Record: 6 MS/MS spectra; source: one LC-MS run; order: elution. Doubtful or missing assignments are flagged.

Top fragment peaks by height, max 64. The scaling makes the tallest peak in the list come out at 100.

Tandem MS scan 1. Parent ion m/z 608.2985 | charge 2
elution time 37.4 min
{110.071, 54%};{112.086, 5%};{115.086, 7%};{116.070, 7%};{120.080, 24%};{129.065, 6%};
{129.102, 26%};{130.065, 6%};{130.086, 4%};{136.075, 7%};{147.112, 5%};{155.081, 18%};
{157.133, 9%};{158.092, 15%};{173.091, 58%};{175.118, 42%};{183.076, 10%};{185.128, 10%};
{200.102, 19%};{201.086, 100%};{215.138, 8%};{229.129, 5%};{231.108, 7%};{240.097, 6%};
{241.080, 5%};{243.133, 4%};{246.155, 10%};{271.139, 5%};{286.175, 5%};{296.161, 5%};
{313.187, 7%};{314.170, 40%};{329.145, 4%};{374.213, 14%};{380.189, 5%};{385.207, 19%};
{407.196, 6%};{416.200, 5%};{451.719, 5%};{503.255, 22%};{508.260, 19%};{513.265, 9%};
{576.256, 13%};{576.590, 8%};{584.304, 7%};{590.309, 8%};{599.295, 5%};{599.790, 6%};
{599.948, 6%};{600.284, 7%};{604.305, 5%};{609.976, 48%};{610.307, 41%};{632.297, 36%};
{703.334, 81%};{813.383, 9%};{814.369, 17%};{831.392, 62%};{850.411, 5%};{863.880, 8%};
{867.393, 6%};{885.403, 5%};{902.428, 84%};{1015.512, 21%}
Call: AEIAQAEEQAR, 99%
Mods: none
Chemical formula: C49H82N16O20
Calculated monoisotopic mass: 1214.5891 Da
Intensity explained: 70%
Bond coverage: 9 of 10
Species: Homo sapiens
Interpreted peaks:
{110.071, 54%} = ?;{112.086, 5%} = imm. R-NH3;{115.086, 7%} = ?;{116.070, 7%} = ?;{120.080, 24%} = ?;{129.065, 6%} = ?;
{129.102, 26%} = ?;{130.065, 6%} = ?;{130.086, 4%} = ?;{136.075, 7%} = ?;{147.112, 5%} = ?;{155.081, 18%} = ?;
{157.133, 9%} = int(IA-CO);{158.092, 15%} = y1-NH3;{173.091, 58%} = a2;{175.118, 42%} = y1;{183.076, 10%} = b2-H2O;{185.128, 10%} = int(IA);
{200.102, 19%} = int(AQ);{201.086, 100%} = b2;{215.138, 8%} = int(EI-CO);{229.129, 5%} = y2-NH3;{231.108, 7%} = ?;{240.097, 6%} = ?;
{241.080, 5%} = ?;{243.133, 4%} = int(EI);{246.155, 10%} = y2;{271.139, 5%} = int(AQA);{286.175, 5%} = a3;{296.161, 5%} = b3-H2O;
{313.187, 7%} = int(IAQ);{314.170, 40%} = b3;{329.145, 4%} = int(QAE);{374.213, 14%} = y3;{380.189, 5%} = ?;{385.207, 19%} = b4;
{407.196, 6%} = y7-H2O^2+;{416.200, 5%} = y7^2+;{451.719, 5%} = y8^2+;{503.255, 22%} = y4;{508.260, 19%} = y9^2+;{513.265, 9%} = b5;
{576.256, 13%} = ?;{576.590, 8%} = ?;{584.304, 7%} = b6;{590.309, 8%} = ?;{599.295, 5%} = parent-H2O^2+;{599.790, 6%} = parent-NH3^2+;
{599.948, 6%} = ?;{600.284, 7%} = ?;{604.305, 5%} = ?;{609.976, 48%} = ?;{610.307, 41%} = ?;{632.297, 36%} = y5;
{703.334, 81%} = y6;{813.383, 9%} = y7-H2O;{814.369, 17%} = y7-NH3;{831.392, 62%} = y7;{850.411, 5%} = ?;{863.880, 8%} = ?;
{867.393, 6%} = ?;{885.403, 5%} = y8-NH3;{902.428, 84%} = y8;{1015.512, 21%} = y9

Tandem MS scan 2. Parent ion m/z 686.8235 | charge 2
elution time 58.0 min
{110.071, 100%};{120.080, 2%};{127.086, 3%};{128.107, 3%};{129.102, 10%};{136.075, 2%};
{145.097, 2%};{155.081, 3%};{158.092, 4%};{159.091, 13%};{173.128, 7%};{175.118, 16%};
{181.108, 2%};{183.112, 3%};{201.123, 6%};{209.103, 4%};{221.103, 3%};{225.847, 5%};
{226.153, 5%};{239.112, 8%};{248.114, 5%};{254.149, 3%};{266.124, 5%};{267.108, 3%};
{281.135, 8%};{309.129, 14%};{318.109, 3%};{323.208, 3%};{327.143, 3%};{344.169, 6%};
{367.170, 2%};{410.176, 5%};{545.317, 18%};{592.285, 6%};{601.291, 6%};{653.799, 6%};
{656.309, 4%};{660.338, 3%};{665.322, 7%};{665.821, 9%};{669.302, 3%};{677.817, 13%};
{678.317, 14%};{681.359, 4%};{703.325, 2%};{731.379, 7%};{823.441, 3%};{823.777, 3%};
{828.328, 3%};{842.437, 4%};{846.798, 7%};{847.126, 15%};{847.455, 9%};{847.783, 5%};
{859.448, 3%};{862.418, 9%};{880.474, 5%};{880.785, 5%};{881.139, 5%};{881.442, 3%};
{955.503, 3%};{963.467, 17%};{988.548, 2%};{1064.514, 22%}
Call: (+43.01)-GAHTTMADALWR, 85% or anything else, 15%
Mods: carbamylation on the N-terminus
Chemical formula: C58H89N19O18S
Calculated monoisotopic mass: 1371.6354 Da
Intensity explained: 62%
Bond coverage: 8 of 11
Species: Homo sapiens
Interpreted peaks:
{110.071, 100%} = imm. H;{120.080, 2%} = ?;{127.086, 3%} = ?;{128.107, 3%} = ?;{129.102, 10%} = ?;{136.075, 2%} = ?;
{145.097, 2%} = ?;{155.081, 3%} = ?;{158.092, 4%} = y1-NH3;{159.091, 13%} = imm. W;{173.128, 7%} = ?;{175.118, 16%} = y1;
{181.108, 2%} = int(AH-CO);{183.112, 3%} = ?;{201.123, 6%} = ?;{209.103, 4%} = int(AH);{221.103, 3%} = int(HT-H2O);{225.847, 5%} = ?;
{226.153, 5%} = ?;{239.112, 8%} = int(HT);{248.114, 5%} = ?;{254.149, 3%} = ?;{266.124, 5%} = ?;{267.108, 3%} = ?;
{281.135, 8%} = a3;{309.129, 14%} = b3;{318.109, 3%} = int(MAD);{323.208, 3%} = ?;{327.143, 3%} = ?;{344.169, 6%} = y2-NH3;
{367.170, 2%} = ?;{410.176, 5%} = b4;{545.317, 18%} = y4;{592.285, 6%} = y10-H2O^2+;{601.291, 6%} = y10^2+;{653.799, 6%} = ?;
{656.309, 4%} = ?;{660.338, 3%} = y5;{665.322, 7%} = ?;{665.821, 9%} = ?;{669.302, 3%} = ?;{677.817, 13%} = parent-H2O^2+;
{678.317, 14%} = parent-H2O^2+ iso1;{681.359, 4%} = ?;{703.325, 2%} = ?;{731.379, 7%} = y6;{823.441, 3%} = ?;{823.777, 3%} = ?;
{828.328, 3%} = b8;{842.437, 4%} = ?;{846.798, 7%} = ?;{847.126, 15%} = ?;{847.455, 9%} = ?;{847.783, 5%} = ?;
{859.448, 3%} = ?;{862.418, 9%} = y7;{880.474, 5%} = ?;{880.785, 5%} = ?;{881.139, 5%} = ?;{881.442, 3%} = ?;
{955.503, 3%} = ?;{963.467, 17%} = y8;{988.548, 2%} = ?;{1064.514, 22%} = y9

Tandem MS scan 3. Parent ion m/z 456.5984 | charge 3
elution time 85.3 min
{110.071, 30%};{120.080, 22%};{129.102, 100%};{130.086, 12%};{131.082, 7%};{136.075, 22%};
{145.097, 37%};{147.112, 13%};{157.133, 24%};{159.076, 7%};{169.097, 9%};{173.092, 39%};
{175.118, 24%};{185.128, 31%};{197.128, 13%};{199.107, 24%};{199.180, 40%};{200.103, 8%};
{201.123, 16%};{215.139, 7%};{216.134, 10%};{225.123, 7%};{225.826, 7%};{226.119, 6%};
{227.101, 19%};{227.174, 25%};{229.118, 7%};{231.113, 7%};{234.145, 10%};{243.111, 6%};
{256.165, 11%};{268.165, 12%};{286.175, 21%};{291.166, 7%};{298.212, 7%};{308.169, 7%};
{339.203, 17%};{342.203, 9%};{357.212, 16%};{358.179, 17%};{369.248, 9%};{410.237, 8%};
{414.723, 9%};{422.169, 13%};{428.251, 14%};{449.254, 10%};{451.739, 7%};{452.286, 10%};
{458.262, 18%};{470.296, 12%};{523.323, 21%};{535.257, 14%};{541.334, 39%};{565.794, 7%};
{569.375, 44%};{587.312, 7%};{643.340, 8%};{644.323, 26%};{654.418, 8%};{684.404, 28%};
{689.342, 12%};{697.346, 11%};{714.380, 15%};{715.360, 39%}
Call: TALALAIAQE(-18.01)LGSK, 70% or anything else, 30%
Interpreted peaks:
{110.071, 30%} = ?;{120.080, 22%} = ?;{129.102, 100%} = y1-H2O;{130.086, 12%} = y1-NH3;{131.082, 7%} = ?;{136.075, 22%} = ?;
{145.097, 37%} = a2;{147.112, 13%} = y1;{157.133, 24%} = ?;{159.076, 7%} = ?;{169.097, 9%} = ?;{173.092, 39%} = b2;
{175.118, 24%} = ?;{185.128, 31%} = ?;{197.128, 13%} = ?;{199.107, 24%} = ?;{199.180, 40%} = ?;{200.103, 8%} = ?;
{201.123, 16%} = ?;{215.139, 7%} = ?;{216.134, 10%} = y2-H2O;{225.123, 7%} = ?;{225.826, 7%} = ?;{226.119, 6%} = ?;
{227.101, 19%} = ?;{227.174, 25%} = ?;{229.118, 7%} = ?;{231.113, 7%} = ?;{234.145, 10%} = y2;{243.111, 6%} = ?;
{256.165, 11%} = int(ALA);{268.165, 12%} = b3-H2O;{286.175, 21%} = b3;{291.166, 7%} = y3;{298.212, 7%} = int(LAL);{308.169, 7%} = ?;
{339.203, 17%} = b4-H2O;{342.203, 9%} = ?;{357.212, 16%} = b4;{358.179, 17%} = ?;{369.248, 9%} = int(ALAL);{410.237, 8%} = ?;
{414.723, 9%} = ?;{422.169, 13%} = ?;{428.251, 14%} = ?;{449.254, 10%} = ?;{451.739, 7%} = ?;{452.286, 10%} = b5-H2O;
{458.262, 18%} = ?;{470.296, 12%} = b5;{523.323, 21%} = b6-H2O;{535.257, 14%} = ?;{541.334, 39%} = b6;{565.794, 7%} = ?;
{569.375, 44%} = ?;{587.312, 7%} = ?;{643.340, 8%} = y6;{644.323, 26%} = ?;{654.418, 8%} = b7;{684.404, 28%} = ?;
{689.342, 12%} = ?;{697.346, 11%} = y7-NH3;{714.380, 15%} = y7;{715.360, 39%} = ?

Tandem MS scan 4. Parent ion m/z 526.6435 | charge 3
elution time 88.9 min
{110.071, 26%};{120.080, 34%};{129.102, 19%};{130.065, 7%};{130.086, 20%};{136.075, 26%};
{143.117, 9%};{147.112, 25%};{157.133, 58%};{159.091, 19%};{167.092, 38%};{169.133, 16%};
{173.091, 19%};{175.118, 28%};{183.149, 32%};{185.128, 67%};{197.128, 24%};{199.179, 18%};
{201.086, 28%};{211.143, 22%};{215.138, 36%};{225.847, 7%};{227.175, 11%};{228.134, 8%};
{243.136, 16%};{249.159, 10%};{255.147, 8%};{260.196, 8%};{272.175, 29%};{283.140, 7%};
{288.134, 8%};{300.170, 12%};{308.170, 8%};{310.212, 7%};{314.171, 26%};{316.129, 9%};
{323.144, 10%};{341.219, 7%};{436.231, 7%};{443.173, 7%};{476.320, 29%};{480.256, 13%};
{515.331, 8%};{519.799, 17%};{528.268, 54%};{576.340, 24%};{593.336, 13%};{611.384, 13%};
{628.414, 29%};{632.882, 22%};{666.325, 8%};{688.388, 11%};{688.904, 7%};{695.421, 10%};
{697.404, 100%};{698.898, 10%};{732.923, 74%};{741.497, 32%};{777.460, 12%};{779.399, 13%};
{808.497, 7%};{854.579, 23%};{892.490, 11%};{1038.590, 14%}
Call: IAELLTELH(+57.02)QLIK, 70% or anything else, 30%
Interpreted peaks:
{110.071, 26%} = imm. H;{120.080, 34%} = ?;{129.102, 19%} = y1-H2O;{130.065, 7%} = ?;{130.086, 20%} = y1-NH3;{136.075, 26%} = ?;
{143.117, 9%} = ?;{147.112, 25%} = y1;{157.133, 58%} = a2;{159.091, 19%} = ?;{167.092, 38%} = ?;{169.133, 16%} = ?;
{173.091, 19%} = ?;{175.118, 28%} = ?;{183.149, 32%} = ?;{185.128, 67%} = b2;{197.128, 24%} = ?;{199.179, 18%} = ?;
{201.086, 28%} = ?;{211.143, 22%} = ?;{215.138, 36%} = ?;{225.847, 7%} = ?;{227.175, 11%} = ?;{228.134, 8%} = ?;
{243.136, 16%} = ?;{249.159, 10%} = ?;{255.147, 8%} = ?;{260.196, 8%} = y2;{272.175, 29%} = ?;{283.140, 7%} = ?;
{288.134, 8%} = ?;{300.170, 12%} = ?;{308.170, 8%} = ?;{310.212, 7%} = ?;{314.171, 26%} = b3;{316.129, 9%} = ?;
{323.144, 10%} = ?;{341.219, 7%} = ?;{436.231, 7%} = int(LH(+57.02)Q);{443.173, 7%} = ?;{476.320, 29%} = ?;{480.256, 13%} = ?;
{515.331, 8%} = ?;{519.799, 17%} = y8^2+;{528.268, 54%} = ?;{576.340, 24%} = y9^2+;{593.336, 13%} = ?;{611.384, 13%} = ?;
{628.414, 29%} = ?;{632.882, 22%} = y10^2+;{666.325, 8%} = ?;{688.388, 11%} = ?;{688.904, 7%} = ?;{695.421, 10%} = y5;
{697.404, 100%} = y11^2+;{698.898, 10%} = ?;{732.923, 74%} = y12^2+;{741.497, 32%} = ?;{777.460, 12%} = ?;{779.399, 13%} = ?;
{808.497, 7%} = y6;{854.579, 23%} = ?;{892.490, 11%} = ?;{1038.590, 14%} = y8

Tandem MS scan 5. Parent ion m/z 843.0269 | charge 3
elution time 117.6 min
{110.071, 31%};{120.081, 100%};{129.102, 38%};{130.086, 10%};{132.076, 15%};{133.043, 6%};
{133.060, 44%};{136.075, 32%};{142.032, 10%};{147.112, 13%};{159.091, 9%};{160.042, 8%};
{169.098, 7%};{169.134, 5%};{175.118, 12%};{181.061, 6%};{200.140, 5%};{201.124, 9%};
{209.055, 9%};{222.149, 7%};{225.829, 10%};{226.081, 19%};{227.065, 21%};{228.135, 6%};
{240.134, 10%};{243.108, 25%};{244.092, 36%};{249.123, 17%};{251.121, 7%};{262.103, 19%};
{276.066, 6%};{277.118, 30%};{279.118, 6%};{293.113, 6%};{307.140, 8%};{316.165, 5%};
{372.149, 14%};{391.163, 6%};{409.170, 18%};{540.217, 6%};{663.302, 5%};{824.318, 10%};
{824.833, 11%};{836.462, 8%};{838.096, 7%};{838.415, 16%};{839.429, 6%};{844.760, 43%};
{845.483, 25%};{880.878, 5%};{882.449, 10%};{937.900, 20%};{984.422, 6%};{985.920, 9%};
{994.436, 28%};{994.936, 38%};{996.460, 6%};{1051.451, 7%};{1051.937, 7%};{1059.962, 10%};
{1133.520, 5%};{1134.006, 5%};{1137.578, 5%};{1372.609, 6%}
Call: NQEYETLDHLEC(+57.02)DLNLMFEN, 99%
Mods: carbamidomethylation on C12
Chemical formula: C107H159N27O40S2
Calculated monoisotopic mass: 2526.0679 Da
Intensity explained: 61%
Bond coverage: 10 of 19
Species: Homo sapiens
Interpreted peaks:
{110.071, 31%} = imm. H;{120.081, 100%} = imm. F;{129.102, 38%} = ?;{130.086, 10%} = ?;{132.076, 15%} = ?;{133.043, 6%} = imm. C(cam);
{133.060, 44%} = y1;{136.075, 32%} = imm. Y;{142.032, 10%} = ?;{147.112, 13%} = ?;{159.091, 9%} = ?;{160.042, 8%} = ?;
{169.098, 7%} = ?;{169.134, 5%} = ?;{175.118, 12%} = ?;{181.061, 6%} = ?;{200.140, 5%} = int(LN-CO);{201.124, 9%} = ?;
{209.055, 9%} = ?;{222.149, 7%} = ?;{225.829, 10%} = ?;{226.081, 19%} = b2-NH3;{227.065, 21%} = ?;{228.135, 6%} = int(LN);
{240.134, 10%} = ?;{243.108, 25%} = b2;{244.092, 36%} = y2-H2O;{249.123, 17%} = int(FE-CO);{251.121, 7%} = int(MF-CO);{262.103, 19%} = y2;
{276.066, 6%} = int(C(+57.02)D);{277.118, 30%} = int(FE);{279.118, 6%} = int(MF);{293.113, 6%} = int(EY);{307.140, 8%} = ?;{316.165, 5%} = ?;
{372.149, 14%} = b3;{391.163, 6%} = y3-H2O;{409.170, 18%} = y3;{540.217, 6%} = y4;{663.302, 5%} = ?;{824.318, 10%} = b13^2+;
{824.833, 11%} = ?;{836.462, 8%} = ?;{838.096, 7%} = ?;{838.415, 16%} = ?;{839.429, 6%} = ?;{844.760, 43%} = ?;
{845.483, 25%} = ?;{880.878, 5%} = b14^2+;{882.449, 10%} = ?;{937.900, 20%} = b15^2+;{984.422, 6%} = ?;{985.920, 9%} = b16-NH3^2+;
{994.436, 28%} = b16^2+;{994.936, 38%} = b16^2+ iso1;{996.460, 6%} = ?;{1051.451, 7%} = b17-NH3^2+;{1051.937, 7%} = ?;{1059.962, 10%} = b17^2+;
{1133.520, 5%} = ?;{1134.006, 5%} = y18-H2O^2+;{1137.578, 5%} = ?;{1372.609, 6%} = b11

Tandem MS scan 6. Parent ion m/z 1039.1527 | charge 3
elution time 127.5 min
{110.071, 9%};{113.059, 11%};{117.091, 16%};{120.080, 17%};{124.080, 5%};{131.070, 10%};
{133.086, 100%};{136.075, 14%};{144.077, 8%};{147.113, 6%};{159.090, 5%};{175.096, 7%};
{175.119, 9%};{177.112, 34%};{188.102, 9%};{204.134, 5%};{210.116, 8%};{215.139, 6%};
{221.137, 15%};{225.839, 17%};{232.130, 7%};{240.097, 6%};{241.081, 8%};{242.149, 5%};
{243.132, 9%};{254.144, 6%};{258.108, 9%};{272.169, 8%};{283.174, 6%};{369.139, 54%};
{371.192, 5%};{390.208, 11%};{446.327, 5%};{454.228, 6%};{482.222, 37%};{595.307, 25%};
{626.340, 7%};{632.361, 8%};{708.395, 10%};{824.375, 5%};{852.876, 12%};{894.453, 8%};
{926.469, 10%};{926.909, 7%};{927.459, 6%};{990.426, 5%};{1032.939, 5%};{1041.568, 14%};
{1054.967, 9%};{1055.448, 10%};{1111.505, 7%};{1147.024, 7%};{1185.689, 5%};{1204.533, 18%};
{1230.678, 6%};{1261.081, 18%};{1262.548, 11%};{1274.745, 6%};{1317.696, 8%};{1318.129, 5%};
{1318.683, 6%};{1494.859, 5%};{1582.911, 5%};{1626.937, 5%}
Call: (-18.01)-EEQLLLDAIEQFGFGNWEDMAAHVGASR, 75% or anything else, 25%
Interpreted peaks:
{110.071, 9%} = imm. H;{113.059, 11%} = ?;{117.091, 16%} = ?;{120.080, 17%} = imm. F;{124.080, 5%} = ?;{131.070, 10%} = ?;
{133.086, 100%} = ?;{136.075, 14%} = ?;{144.077, 8%} = ?;{147.113, 6%} = ?;{159.090, 5%} = imm. W;{175.096, 7%} = ?;
{175.119, 9%} = y1;{177.112, 34%} = ?;{188.102, 9%} = ?;{204.134, 5%} = ?;{210.116, 8%} = ?;{215.139, 6%} = ?;
{221.137, 15%} = ?;{225.839, 17%} = ?;{232.130, 7%} = ?;{240.097, 6%} = ?;{241.081, 8%} = b2;{242.149, 5%} = ?;
{243.132, 9%} = ?;{254.144, 6%} = ?;{258.108, 9%} = ?;{272.169, 8%} = ?;{283.174, 6%} = ?;{369.139, 54%} = b3;
{371.192, 5%} = int(EQL);{390.208, 11%} = y4;{446.327, 5%} = ?;{454.228, 6%} = a4;{482.222, 37%} = b4;{595.307, 25%} = b5;
{626.340, 7%} = y6;{632.361, 8%} = ?;{708.395, 10%} = b6;{824.375, 5%} = y15^2+;{852.876, 12%} = y16^2+;{894.453, 8%} = b8;
{926.469, 10%} = ?;{926.909, 7%} = ?;{927.459, 6%} = ?;{990.426, 5%} = ?;{1032.939, 5%} = ?;{1041.568, 14%} = ?;
{1054.967, 9%} = y19^2+;{1055.448, 10%} = ?;{1111.505, 7%} = y20^2+;{1147.024, 7%} = y21^2+;{1185.689, 5%} = ?;{1204.533, 18%} = y22^2+;
{1230.678, 6%} = ?;{1261.081, 18%} = y23^2+;{1262.548, 11%} = ?;{1274.745, 6%} = ?;{1317.696, 8%} = ?;{1318.129, 5%} = ?;
{1318.683, 6%} = ?;{1494.859, 5%} = ?;{1582.911, 5%} = ?;{1626.937, 5%} = ?

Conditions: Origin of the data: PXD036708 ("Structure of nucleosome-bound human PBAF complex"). The sample derives from Homo sapiens. Sample conditions: strain: Expi293F; material: purified recombinant PBAF complex bound to acetylated nucleosome; treatment: DSS cross-linking with ADP-BeF3. Digested with trypsin. MS instrument: Q Exactive | fragmentation: HCD.